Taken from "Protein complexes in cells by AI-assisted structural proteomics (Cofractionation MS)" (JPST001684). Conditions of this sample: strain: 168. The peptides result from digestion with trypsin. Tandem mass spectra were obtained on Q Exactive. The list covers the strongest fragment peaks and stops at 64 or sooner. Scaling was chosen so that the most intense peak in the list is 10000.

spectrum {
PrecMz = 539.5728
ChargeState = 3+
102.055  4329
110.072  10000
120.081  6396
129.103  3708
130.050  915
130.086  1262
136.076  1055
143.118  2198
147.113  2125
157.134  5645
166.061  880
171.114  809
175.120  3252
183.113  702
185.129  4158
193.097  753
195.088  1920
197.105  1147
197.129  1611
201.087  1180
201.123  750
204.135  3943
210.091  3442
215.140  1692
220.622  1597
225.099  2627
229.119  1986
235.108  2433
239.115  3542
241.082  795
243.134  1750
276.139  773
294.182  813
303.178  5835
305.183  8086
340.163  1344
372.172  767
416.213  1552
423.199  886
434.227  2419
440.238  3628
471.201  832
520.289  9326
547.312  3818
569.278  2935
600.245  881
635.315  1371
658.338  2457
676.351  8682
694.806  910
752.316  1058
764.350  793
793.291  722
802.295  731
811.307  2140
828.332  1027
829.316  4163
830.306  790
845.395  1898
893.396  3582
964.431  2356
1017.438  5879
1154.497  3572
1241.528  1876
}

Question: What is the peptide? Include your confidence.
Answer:
* LN[Deamidated]FSHGDFEEHGAR [99%]

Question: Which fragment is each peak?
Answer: 175.120 [y1], 303.178 [y3], 440.238 [y4], 220.622 [y4²⁺], 569.278 [y5], 845.395 [y7], 423.199 [y7²⁺], 1017.438 [y9], 1154.497 [y10], 1241.528 [y11], 694.806 [y12²⁺], 752.316 [y13²⁺], 229.119 [b2], 276.139 [y5-H2O²⁺], 201.123 [a2], 102.055 [immonium E], 110.072 [immonium H], 120.081 [immonium F]